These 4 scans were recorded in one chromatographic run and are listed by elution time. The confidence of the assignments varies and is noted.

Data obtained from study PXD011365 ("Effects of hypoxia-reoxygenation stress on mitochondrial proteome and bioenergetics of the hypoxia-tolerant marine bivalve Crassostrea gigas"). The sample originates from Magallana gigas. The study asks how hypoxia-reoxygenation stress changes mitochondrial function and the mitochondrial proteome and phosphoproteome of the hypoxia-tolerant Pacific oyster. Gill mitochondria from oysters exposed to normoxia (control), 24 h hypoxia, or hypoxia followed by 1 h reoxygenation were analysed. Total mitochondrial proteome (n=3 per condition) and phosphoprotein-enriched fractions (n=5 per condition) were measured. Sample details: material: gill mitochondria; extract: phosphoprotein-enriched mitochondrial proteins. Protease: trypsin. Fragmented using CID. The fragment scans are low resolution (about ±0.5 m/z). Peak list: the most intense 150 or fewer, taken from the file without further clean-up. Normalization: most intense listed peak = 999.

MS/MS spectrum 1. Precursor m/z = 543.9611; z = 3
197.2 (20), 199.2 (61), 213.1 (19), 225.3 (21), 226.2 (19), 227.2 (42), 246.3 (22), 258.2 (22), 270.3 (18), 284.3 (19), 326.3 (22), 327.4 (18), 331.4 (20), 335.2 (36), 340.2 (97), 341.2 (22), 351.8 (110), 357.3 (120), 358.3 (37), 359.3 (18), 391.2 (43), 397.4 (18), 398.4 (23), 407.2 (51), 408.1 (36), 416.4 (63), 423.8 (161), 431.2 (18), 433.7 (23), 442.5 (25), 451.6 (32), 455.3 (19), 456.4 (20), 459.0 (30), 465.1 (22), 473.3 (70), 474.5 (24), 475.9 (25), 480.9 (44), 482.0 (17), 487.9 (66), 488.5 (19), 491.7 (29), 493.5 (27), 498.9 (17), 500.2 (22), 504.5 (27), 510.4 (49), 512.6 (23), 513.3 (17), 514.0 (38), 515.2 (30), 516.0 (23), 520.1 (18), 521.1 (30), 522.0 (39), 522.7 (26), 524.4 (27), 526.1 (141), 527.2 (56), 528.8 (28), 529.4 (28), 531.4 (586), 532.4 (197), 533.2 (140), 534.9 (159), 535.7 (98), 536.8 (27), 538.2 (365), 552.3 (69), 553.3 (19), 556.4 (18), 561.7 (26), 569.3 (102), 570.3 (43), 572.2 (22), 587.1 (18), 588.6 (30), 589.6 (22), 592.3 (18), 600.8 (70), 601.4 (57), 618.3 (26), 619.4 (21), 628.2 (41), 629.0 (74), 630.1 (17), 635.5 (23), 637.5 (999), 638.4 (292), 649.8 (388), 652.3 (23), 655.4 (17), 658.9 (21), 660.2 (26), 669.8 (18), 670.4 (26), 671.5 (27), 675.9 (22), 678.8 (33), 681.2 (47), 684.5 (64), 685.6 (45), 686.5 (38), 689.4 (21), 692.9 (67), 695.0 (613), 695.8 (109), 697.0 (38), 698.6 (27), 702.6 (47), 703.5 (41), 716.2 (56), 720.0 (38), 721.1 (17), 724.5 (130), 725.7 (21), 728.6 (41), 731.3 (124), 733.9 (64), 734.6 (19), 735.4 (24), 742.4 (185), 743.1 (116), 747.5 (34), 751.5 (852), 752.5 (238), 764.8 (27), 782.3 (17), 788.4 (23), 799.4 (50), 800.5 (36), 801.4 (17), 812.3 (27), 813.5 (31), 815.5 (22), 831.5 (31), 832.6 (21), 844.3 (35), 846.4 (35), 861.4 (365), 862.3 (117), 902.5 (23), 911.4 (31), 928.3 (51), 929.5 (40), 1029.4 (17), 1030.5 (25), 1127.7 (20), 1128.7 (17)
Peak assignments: 246.3 y2; 473.3 y4; 601.4 y5; 351.8 y6++; 831.5 y7; 531.4 y9++; 637.5 y11++; 695.0 y12++; 751.5 y13++; 357.3 b3; 569.3 b5; 670.4 b6; 799.4 b7; 928.3 b8; 340.2 b3-NH3; 742.4 b13++ or y13-H2O++; 538.2 prec-H2O+++; 358.3 b3 isotope; 570.3 b5 isotope; 832.6 y7 isotope
Rank 1: KLDPN[+0.9840]TEETKNLVK
Conf.: 0.98
Other candidates: none
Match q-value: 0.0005
Order taken from the database: P4-N5, N11-L12, V13-K14

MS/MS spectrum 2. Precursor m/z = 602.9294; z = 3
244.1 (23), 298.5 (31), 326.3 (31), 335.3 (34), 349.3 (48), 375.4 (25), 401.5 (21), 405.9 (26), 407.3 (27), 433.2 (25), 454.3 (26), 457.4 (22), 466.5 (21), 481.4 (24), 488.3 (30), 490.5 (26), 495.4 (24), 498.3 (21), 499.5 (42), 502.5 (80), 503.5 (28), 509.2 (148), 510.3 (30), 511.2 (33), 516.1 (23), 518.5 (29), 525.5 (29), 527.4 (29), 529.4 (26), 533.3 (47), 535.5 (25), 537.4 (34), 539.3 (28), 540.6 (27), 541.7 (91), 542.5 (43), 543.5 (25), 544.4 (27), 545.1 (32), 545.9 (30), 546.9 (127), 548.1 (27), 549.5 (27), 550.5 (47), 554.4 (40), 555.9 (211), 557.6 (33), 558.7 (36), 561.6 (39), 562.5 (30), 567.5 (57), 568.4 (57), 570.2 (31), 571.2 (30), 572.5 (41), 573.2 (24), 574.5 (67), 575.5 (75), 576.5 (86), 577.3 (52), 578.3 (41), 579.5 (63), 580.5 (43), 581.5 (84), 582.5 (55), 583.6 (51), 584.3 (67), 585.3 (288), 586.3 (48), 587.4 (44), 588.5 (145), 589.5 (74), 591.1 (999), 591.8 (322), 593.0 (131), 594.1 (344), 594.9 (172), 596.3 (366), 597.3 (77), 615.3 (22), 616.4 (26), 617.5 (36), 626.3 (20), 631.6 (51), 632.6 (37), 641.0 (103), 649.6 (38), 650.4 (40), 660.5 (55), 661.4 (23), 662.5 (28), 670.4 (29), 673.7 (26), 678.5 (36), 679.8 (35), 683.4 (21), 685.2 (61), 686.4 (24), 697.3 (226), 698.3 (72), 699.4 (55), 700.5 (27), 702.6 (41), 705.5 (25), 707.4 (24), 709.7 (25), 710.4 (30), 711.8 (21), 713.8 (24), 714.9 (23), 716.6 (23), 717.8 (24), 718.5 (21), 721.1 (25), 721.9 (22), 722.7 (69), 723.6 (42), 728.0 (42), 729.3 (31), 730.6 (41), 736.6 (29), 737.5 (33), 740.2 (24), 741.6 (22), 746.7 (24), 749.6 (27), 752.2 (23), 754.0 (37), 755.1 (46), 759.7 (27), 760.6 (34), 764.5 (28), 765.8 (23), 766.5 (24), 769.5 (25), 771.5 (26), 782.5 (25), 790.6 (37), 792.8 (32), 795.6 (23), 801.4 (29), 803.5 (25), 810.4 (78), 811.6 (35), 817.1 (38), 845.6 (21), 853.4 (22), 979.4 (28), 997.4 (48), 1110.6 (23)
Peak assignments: 509.2 y3; 596.3 y4; 697.3 y5; 810.4 y6; 244.1 b2; 1110.6 b10; 555.9 b10++; 546.9 b10-H2O++; 641.0 b12-H2O++; 510.3 y3 isotope; 597.3 y4 isotope; 698.3 y5 isotope; 811.6 y6 isotope
Rank 1: ENTHISAEDLTSC[+57.0215]C[+71.0371]R
Conf.: 0.90
Other candidates: none
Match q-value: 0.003
Order taken from the database: E1-N2, T3-D9, C13-R15

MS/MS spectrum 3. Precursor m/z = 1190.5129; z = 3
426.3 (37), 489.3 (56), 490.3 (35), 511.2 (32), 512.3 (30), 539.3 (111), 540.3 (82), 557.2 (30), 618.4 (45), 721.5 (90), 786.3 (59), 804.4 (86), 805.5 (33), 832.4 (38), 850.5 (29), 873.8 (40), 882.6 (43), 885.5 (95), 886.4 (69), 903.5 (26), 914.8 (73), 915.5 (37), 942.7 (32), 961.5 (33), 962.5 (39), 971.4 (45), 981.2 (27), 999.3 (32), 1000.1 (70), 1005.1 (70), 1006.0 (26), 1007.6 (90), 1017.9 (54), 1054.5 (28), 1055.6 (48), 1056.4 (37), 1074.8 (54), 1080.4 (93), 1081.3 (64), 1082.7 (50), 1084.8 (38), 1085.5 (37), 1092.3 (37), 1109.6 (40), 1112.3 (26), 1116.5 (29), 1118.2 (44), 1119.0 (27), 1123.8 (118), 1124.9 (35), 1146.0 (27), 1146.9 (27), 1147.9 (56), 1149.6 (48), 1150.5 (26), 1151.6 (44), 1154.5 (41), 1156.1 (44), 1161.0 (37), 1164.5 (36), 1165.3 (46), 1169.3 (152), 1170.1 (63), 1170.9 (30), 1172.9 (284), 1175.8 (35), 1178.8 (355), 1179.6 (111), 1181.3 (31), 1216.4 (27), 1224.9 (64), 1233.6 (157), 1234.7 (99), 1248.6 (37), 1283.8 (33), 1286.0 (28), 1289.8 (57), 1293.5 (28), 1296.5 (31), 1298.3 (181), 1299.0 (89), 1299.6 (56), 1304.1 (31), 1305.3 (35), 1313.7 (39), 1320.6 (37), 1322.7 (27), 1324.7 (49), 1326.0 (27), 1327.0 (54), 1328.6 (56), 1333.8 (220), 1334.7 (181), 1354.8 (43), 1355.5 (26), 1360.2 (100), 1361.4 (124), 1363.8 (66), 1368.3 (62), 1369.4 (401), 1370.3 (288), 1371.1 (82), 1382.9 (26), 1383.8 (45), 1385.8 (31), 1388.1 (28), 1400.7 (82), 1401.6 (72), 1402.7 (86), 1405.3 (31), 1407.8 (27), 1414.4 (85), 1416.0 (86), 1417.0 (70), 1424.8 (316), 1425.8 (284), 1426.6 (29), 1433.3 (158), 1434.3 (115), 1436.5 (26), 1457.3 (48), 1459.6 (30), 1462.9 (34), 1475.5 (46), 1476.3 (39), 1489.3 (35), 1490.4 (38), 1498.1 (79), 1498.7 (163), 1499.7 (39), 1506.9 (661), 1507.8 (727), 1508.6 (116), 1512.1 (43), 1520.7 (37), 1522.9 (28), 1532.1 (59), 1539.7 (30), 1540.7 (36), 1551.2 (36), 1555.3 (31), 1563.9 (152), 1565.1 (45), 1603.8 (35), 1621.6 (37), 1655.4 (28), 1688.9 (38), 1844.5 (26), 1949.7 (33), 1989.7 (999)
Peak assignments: 489.3 y4; 618.4 y5; 804.4 y6; 1313.7 y10; 721.5 y11++; 1007.6 y16++; 1169.3 y18++; 1233.6 y19++; 1298.3 y20++; 1333.8 y21++; 1369.4 y22++; 1433.3 y23++; 1506.9 y24++; 1123.8 y27+++; 557.2 b5; 832.4 b7; 903.5 b8; 1360.2 y22-H2O++; 539.3 b5-H2O; 885.5 b8-H2O; 805.5 y6 isotope
Rank 1: EAENIFQAAEEC[+57.0215]YGEKEEKEENHWEGAWR picked at isotope +1
Conf.: 0.70
Other candidates: EAENIFQAAEEC[+57.0215]YGEKEEKEEN[+0.9840]HWEGAWR (0.15); something unlisted (0.15)

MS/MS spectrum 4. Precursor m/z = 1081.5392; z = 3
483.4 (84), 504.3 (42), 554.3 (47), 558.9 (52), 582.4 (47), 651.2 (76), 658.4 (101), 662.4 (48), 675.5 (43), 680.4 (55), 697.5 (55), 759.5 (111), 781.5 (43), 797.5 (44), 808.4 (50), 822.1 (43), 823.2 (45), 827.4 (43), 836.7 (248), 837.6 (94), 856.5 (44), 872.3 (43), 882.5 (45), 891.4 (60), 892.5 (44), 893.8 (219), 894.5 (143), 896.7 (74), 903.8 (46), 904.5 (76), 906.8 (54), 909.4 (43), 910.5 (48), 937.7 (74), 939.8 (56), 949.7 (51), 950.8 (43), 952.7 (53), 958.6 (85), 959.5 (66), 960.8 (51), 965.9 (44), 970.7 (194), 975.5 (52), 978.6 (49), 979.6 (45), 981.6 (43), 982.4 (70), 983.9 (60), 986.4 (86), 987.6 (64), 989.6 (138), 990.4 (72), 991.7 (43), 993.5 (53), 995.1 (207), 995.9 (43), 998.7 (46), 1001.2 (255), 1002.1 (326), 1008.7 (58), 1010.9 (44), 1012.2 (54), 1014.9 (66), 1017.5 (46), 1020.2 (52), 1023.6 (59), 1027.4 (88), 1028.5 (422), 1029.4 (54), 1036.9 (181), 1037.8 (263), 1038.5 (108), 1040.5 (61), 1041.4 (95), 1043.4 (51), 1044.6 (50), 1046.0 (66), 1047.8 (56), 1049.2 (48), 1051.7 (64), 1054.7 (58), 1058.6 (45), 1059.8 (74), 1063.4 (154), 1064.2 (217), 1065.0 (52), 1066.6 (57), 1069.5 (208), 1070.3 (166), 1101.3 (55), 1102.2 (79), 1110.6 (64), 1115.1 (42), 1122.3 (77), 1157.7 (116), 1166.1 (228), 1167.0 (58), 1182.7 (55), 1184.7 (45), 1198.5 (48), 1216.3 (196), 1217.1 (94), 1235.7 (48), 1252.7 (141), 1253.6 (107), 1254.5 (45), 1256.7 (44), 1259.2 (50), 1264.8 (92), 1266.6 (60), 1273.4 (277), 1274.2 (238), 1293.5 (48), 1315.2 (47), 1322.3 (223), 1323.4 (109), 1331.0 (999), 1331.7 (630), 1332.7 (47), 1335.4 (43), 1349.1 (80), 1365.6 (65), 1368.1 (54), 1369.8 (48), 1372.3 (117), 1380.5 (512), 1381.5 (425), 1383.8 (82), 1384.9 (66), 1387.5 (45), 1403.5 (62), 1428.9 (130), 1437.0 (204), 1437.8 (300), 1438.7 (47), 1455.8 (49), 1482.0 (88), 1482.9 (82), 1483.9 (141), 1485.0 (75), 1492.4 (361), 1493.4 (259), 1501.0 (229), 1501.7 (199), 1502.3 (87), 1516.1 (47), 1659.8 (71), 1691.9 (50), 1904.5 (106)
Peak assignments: 759.5 y6; 1428.9 y12; 836.7 y14++; 893.8 y15++; 1002.1 y17++; 1037.8 y18++; 1166.1 y20++; 1273.4 y22++; 1331.0 y23++; 1380.5 y24++; 1501.7 y26++; 483.4 b4; 582.4 b5; 1040.5 b9; 1064.2 b19++; 986.4 y8-NH3; 1028.5 y18-H2O++; 1264.8 y22-H2O++; 1322.3 y23-H2O++; 1492.4 y26-H2O++; 958.6 y16++ or y25+++; 987.6 y8-NH3 isotope
Rank 1: LQQLVDNTQEASEN[+0.9840]GWQALIDEDRLLSR
Conf.: 0.80
Other candidates: LQQLVDNTQEASENGWQ[+0.9840]ALIDEDRLLSR (0.05); something unlisted (0.15)
Localization is not certain.